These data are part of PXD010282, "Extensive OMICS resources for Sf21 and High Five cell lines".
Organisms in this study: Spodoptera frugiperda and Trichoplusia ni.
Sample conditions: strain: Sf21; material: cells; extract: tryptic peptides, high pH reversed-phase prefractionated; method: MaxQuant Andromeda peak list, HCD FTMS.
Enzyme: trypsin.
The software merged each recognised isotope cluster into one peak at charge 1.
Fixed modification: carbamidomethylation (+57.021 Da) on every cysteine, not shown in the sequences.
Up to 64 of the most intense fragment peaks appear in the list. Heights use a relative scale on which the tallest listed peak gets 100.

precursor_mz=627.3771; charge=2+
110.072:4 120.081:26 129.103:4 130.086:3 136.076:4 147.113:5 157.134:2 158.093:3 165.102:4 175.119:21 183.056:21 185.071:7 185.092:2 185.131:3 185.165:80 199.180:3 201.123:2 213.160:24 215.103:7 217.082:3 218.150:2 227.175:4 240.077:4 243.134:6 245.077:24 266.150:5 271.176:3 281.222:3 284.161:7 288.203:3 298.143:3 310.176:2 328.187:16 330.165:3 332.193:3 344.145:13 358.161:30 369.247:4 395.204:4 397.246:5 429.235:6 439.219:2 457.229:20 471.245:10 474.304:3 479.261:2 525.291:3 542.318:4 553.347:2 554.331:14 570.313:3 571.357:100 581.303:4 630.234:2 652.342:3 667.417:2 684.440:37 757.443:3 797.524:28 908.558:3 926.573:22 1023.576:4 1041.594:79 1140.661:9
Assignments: y1 +R (175.12), y2 +L (288.20), y4 +SV (474.30), y5 +P (571.36), y6 +I (684.44), y7 +L (797.52), y8 +E (926.57), y9 +D (1041.59), y10 +V (1140.66), b2 +IV (213.16), b3 +D (328.19), b4 +E (457.23), b5 +L (570.31), y1-NH3 (158.09), y2-NH3 (271.18), y5-H2O (553.35), y5-NH3 (554.33), y6-NH3 (667.42), y8-H2O (908.56), y9-H2O (1023.58), b3-H2O (310.18), b4-H2O (439.22), a2 (185.17), a4 (429.24), a5 (542.32), internal-PS (185.09), internal-LI-CO (199.18), internal-VD (215.10), internal-DE-CO (217.08), internal-LI (227.18), internal-EL (243.13), internal-DE (245.08), internal-PSV-H2O (266.15), internal-PSV (284.16), internal-VDE (344.15), internal-DEL (358.16), internal-IPSV (397.25), internal-DELI (471.25)
Best match: IVDELIPSVLR (prob. 0.99)
Formula: C57H100N14O17
Calculated monoisotopic mass: 1252.7391 Da
Bond coverage: 9 of 10